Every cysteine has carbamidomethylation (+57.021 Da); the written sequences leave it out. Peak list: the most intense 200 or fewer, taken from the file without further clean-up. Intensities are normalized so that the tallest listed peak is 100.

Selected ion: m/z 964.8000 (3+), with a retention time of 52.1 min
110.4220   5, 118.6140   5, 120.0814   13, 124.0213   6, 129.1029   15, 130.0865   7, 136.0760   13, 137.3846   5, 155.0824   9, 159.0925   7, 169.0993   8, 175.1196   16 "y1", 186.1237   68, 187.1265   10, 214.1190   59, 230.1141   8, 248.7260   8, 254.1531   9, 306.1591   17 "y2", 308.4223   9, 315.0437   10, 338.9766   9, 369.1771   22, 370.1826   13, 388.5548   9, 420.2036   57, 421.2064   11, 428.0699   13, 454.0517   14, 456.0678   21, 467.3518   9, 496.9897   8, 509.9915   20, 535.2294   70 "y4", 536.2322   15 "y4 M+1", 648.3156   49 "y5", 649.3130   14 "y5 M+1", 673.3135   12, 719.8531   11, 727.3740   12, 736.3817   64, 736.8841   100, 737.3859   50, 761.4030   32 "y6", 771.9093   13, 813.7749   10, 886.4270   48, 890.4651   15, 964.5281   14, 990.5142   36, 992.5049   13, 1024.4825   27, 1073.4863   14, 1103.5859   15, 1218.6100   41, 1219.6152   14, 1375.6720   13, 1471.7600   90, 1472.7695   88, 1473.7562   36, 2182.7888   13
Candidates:
* QGSSGGEVTVEMN[Deamidated]AAPGTDLTKLLNDMR (prob. 0.25)
* QGSSGGEVTVEMNAAPGTDLTKLLNDMR via the M+1 peak (prob. 0.20)
* Q[Deamidated]GSSGGEVTVEMNAAPGTDLTKLLNDMR (prob. 0.15)
Observed mass: 2891.378 Da

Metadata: The sample was prepared from Homo sapiens. Fragmented by HCD.